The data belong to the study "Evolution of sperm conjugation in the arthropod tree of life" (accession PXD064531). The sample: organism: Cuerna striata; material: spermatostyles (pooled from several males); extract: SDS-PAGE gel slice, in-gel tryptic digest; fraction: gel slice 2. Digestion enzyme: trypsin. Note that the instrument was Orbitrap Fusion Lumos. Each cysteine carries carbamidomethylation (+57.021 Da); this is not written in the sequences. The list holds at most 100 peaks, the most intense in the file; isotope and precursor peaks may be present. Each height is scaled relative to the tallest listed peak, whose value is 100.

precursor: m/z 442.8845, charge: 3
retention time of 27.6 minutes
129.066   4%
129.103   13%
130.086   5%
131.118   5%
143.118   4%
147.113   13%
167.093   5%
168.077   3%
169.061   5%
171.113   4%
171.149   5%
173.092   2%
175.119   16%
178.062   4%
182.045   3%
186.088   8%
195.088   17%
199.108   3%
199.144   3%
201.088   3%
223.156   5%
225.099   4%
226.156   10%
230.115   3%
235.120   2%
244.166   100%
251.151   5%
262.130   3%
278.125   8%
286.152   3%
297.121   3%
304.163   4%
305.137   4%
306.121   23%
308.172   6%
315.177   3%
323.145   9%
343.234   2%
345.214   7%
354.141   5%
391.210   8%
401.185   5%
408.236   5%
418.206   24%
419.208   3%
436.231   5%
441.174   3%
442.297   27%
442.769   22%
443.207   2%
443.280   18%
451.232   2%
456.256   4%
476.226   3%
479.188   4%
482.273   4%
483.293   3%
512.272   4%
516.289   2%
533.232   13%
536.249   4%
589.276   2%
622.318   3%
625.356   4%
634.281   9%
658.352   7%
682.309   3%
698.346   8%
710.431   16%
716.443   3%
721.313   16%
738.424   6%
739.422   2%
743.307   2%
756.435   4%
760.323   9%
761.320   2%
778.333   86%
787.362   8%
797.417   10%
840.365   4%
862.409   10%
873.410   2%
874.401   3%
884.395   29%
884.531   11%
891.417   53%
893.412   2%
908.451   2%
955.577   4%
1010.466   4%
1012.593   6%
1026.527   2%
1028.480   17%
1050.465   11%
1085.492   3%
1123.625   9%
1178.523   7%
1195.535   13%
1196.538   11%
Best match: LQGHLGSTDNER
Match probability: 99%
Modified residues: none; Error: -0.5 ppm; Share of listed intensity explained: 32%; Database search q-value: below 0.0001; Precursor neutral mass: 1325.632 Da; Residues whose order the peaks leave open: L1-Q2
Annotated peaks: y1+ at 175.119 | y2-H2O+ at 286.152 | y2+ at 304.163 | GHL internal at 308.172 | QGH internal at 323.145 | a4+ at 408.236 | y3+ at 418.206 | y3+ isotope at 419.208 | b4+ at 436.231 | y4+ at 533.232 | y5+ at 634.281 | y6+ at 721.313 | y7-H2O+ at 760.323 | y7-H2O+ isotope at 761.320 | y7+ at 778.333 | y8-H2O+ at 873.410 | y8+ at 891.417 | y9-H2O+ at 1010.466 | y9+ at 1028.480 | y10+ at 1085.492